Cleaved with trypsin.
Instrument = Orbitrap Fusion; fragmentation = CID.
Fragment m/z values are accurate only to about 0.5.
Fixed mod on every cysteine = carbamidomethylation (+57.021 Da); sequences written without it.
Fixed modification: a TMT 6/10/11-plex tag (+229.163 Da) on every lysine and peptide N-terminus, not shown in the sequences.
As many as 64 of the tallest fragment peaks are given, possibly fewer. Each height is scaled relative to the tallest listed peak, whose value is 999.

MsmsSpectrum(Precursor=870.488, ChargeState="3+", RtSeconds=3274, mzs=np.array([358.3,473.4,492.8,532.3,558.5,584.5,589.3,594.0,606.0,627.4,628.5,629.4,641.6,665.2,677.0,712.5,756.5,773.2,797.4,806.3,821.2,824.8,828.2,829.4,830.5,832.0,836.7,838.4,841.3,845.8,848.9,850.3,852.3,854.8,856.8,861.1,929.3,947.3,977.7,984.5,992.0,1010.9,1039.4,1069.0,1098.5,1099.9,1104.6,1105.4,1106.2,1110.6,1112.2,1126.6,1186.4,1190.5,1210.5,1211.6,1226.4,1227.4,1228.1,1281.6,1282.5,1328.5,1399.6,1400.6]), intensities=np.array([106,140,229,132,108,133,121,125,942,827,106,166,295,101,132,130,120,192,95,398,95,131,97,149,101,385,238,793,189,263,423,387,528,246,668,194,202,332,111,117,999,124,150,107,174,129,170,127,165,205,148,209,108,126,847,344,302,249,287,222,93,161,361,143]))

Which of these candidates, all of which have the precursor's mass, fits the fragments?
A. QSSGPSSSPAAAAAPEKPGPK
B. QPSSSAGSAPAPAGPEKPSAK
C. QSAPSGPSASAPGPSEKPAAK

QSSGPSSSPAAAAAPEKPGPK, labeled A. A count of matched b and y ions gives 24 for A, 5 for B and 4 for C.

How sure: near certain
Assigned peaks:
- b17^2+, 992.0
- y7^2+, 606.0
- y7, 1210.5
- y4, 627.4
- y13^2+, 832.0
- b14, 1399.6
- y7 M+1, 1211.6
- b8, 947.3
- y8, 1281.6
- y20^2+, 1126.6
- b8-H2O, 929.3
- b6, 773.2
- b12^2+, 629.4
- b13, 1328.5
- y18^2+, 1039.4
- b14 M+1, 1400.6
- y2, 473.4
- y9^2+, 677.0
- b3, 532.3
- y10^2+, 712.5
- b11^2+, 594.0
- y17^2+, 1010.9
- b4, 589.3
- y5, 984.5
- b10^2+, 558.5
- b11, 1186.4
- b19^2+, 1069.0
- y4 M+1, 628.5
- b1 or y1-H2O, 358.3
- b13^2+, 665.2
- y8 M+1, 1282.5